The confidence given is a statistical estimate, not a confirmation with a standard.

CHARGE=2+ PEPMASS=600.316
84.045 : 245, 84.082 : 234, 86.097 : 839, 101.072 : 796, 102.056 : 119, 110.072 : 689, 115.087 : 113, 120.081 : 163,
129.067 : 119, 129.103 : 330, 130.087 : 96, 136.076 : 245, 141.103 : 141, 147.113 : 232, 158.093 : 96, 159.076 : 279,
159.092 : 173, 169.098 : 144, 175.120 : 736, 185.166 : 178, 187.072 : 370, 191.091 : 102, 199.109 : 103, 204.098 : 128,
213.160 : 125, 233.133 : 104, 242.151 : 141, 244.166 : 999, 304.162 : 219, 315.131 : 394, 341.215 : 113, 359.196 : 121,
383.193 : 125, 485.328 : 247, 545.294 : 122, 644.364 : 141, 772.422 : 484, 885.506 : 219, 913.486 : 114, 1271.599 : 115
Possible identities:
1) DAQLGAVSVDPK, secure
Mods: none; Monoisotopic mass: 1198.6194 Da; Share of listed intensity explained: 59%; Backbone bonds with an ion: 8 of 11; Observed mass: 1198.617 Da; Order taken from the database: D1-A2, G5-A6, S8-V9
Explained peaks: 84.05 is Imm-Q-NH3, 84.08 is Imm-K-NH3, 86.10 is Imm-L/I, 101.07 is Imm-Q, 129.07 is int(GA), 129.10 is y1-H2O, 130.09 is y1-NH3, 147.11 is y1, 159.08 is a2, 187.07 is b2, 242.15 is int(QL), 244.17 is y2, 315.13 is b3, 359.20 is y3, 545.29 is y5, 644.36 is y6, 772.42 is y8, 885.51 is y9

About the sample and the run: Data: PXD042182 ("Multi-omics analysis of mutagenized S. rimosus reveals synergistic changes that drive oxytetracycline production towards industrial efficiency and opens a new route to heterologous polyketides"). The origin of the sample is Streptomyces rimosus subsp. rimosus. The proteins were cleaved with trypsin. Instrument for these spectra: Q Exactive HF. These are deconvoluted peaks, so an ion of higher charge, the precursor included, can appear at its 1+ m/z.